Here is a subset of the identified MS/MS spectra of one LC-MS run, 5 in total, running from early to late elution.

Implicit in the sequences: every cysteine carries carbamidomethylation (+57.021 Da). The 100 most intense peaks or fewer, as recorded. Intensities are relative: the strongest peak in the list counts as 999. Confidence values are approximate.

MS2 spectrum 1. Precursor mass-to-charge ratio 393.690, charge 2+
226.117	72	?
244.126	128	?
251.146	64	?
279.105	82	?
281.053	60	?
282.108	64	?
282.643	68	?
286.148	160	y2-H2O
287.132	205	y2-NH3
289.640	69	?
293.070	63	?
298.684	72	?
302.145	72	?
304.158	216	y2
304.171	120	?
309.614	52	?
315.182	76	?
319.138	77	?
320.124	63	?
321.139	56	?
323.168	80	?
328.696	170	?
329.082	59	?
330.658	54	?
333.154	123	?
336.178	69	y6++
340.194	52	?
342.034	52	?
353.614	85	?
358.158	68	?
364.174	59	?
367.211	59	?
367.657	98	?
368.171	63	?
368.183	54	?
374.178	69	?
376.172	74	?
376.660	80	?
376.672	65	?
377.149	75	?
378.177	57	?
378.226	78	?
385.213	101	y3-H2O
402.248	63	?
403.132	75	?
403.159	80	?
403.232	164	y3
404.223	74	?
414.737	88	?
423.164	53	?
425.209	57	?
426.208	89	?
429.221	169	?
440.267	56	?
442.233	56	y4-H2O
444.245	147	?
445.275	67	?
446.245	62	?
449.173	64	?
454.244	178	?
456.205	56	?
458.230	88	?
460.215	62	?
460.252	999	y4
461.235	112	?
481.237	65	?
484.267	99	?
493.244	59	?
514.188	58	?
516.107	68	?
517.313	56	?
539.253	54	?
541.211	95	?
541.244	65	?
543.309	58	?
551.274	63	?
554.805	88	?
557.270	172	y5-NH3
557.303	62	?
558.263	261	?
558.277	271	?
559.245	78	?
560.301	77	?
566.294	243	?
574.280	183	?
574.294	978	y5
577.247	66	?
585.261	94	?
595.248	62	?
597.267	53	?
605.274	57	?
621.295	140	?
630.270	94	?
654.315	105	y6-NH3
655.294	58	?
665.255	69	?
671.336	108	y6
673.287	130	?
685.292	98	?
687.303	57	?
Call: DPNGVER (99%)
PTMs: none
Monoisotopic mass: 785.3668 Da
Backbone bonds with an ion: 5 of 6
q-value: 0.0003
Protein: Acetolactate synthase small subunit (CCNA_02186, A0A0H3CBE5)
Organism: Caulobacter vibrioides
Stretches of unproven order: E6-R7

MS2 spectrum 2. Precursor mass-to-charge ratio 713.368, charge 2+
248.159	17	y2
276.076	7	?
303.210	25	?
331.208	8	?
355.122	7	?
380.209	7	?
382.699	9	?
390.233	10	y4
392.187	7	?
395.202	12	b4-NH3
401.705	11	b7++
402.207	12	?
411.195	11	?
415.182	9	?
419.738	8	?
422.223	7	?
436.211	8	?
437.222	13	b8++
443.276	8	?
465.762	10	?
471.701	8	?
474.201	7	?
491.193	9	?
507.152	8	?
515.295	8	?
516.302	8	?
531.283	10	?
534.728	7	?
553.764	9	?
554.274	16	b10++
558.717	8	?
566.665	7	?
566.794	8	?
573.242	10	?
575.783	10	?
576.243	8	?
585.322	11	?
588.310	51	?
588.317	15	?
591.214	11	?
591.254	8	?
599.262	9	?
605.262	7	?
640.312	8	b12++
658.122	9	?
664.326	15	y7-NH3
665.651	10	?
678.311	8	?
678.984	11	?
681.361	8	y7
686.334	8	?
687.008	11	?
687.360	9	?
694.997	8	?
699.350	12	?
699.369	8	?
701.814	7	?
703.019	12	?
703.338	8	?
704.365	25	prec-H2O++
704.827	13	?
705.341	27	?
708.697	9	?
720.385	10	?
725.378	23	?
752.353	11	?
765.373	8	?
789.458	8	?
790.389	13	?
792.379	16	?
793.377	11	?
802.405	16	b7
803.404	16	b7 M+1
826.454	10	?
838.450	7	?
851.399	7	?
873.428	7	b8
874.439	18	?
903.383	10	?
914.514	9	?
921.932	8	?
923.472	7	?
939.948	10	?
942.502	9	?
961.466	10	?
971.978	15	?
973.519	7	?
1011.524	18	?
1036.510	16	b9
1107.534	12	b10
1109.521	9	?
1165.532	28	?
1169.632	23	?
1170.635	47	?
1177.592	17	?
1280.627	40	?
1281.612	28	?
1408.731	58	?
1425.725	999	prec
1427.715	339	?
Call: SRPAFWGAYAATK (90%)
PTMs: none
Monoisotopic mass: 1424.7201 Da
Backbone bonds with an ion: 7 of 12
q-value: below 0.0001
Protein: Short chain dehydrogenase (CCNA_01728, A0A0H3C836)
Organism: Caulobacter vibrioides
Stretches of unproven order: S1-W6

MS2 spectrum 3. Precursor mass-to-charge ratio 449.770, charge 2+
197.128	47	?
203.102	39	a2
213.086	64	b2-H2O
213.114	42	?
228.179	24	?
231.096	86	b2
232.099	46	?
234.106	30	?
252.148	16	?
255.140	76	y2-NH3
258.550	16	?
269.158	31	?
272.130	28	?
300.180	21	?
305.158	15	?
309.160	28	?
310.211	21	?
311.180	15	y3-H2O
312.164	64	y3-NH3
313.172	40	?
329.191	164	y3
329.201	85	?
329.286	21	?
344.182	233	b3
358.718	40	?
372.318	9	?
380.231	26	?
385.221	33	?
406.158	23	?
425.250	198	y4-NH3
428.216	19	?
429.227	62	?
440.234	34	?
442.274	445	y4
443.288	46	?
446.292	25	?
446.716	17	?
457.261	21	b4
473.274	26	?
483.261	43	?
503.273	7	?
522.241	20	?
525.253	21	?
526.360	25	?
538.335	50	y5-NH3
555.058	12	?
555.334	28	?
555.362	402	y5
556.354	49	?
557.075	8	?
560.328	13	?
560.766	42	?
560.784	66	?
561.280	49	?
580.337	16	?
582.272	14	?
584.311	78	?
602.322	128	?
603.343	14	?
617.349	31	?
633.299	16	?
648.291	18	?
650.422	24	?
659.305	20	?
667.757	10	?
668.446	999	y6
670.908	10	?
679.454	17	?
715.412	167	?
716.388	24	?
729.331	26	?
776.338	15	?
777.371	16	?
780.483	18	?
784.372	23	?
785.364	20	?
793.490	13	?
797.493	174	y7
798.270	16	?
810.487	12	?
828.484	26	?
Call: TELIIGPR (99%)
PTMs: none
Monoisotopic mass: 897.5284 Da
Backbone bonds with an ion: 5 of 7
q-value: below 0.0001
Protein: Acyl-[acyl-carrier-protein]--UDP-N-acetylglucosamine O-acyltransferase (lpxA, B8GWR1)
Organism: Caulobacter vibrioides
Stretches of unproven order: G6-R8

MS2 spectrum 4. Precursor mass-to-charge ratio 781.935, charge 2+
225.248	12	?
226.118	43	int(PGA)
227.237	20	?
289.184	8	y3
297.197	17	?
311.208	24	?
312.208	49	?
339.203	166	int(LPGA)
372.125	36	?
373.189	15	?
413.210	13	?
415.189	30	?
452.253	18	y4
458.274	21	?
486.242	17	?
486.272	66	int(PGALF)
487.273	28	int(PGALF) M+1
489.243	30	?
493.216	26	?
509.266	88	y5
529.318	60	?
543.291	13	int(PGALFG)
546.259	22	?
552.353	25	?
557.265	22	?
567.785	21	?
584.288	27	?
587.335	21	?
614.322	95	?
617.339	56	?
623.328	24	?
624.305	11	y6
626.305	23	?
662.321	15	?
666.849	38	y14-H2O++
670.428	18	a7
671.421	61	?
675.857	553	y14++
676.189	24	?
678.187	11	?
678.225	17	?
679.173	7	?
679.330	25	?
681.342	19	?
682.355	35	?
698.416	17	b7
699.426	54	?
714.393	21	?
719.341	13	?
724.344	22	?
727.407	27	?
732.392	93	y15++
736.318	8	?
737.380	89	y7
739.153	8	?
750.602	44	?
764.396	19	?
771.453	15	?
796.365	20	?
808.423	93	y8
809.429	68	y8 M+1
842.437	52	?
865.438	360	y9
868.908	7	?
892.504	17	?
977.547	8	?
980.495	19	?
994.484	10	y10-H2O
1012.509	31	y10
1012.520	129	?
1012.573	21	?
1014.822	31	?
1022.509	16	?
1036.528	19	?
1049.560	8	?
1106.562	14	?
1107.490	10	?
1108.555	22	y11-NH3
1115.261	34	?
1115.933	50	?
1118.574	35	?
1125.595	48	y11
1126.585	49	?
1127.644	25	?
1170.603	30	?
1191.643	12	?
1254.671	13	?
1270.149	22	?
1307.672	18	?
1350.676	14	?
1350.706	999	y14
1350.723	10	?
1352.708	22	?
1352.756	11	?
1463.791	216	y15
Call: VLPGALFGALDGYAAK (99%)
PTMs: none
Monoisotopic mass: 1561.8504 Da
Backbone bonds with an ion: 11 of 15
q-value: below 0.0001
Protein: ATP synthase subunit b (atpF, Q9AB66)
Organism: Caulobacter vibrioides
Stretches of unproven order: P3-A5, A14-K16

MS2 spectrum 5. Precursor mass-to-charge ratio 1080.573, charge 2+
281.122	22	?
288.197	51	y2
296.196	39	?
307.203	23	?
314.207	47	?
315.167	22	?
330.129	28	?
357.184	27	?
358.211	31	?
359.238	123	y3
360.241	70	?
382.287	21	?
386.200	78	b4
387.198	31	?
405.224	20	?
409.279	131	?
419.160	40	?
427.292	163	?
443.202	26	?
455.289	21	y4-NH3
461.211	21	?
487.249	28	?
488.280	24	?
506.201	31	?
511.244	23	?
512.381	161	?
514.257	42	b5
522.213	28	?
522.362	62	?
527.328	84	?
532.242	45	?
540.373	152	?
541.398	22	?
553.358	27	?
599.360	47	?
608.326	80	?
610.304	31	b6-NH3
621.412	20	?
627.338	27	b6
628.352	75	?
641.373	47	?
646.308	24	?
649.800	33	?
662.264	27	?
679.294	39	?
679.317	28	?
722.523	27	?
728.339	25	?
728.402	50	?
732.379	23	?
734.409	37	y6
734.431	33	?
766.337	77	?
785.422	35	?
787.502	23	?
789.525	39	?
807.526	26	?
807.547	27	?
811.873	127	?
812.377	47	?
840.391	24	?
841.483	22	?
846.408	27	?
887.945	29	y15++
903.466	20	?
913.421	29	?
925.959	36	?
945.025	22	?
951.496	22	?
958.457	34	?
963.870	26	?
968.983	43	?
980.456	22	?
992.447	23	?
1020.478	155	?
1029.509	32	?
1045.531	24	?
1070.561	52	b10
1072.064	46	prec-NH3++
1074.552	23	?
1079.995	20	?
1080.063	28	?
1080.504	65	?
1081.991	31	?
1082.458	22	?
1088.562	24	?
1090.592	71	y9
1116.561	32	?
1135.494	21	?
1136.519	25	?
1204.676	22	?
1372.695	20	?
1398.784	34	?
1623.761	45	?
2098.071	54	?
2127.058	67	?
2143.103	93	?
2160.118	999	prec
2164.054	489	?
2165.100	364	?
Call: ASNIQLNDTIDQLDFIALR (90%)
PTMs: none
Monoisotopic mass: 2159.1222 Da
Backbone bonds with an ion: 7 of 18
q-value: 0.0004
Protein: Zn-dependent hydrolase, glyoxalase II family (CCNA_00483, A0A0H3C6Y7)
Organism: Caulobacter vibrioides
Stretches of unproven order: A1-I4, N7-I10, D11-L13, D14-I16, L18-R19

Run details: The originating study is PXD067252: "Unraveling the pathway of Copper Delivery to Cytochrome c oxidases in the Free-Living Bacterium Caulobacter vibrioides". Source species: Caulobacter vibrioides NA1000. Experimental condition: strain: NA1000; material: whole cells. Cleavage enzyme: trypsin. The spectra were recorded on timsTOF Pro.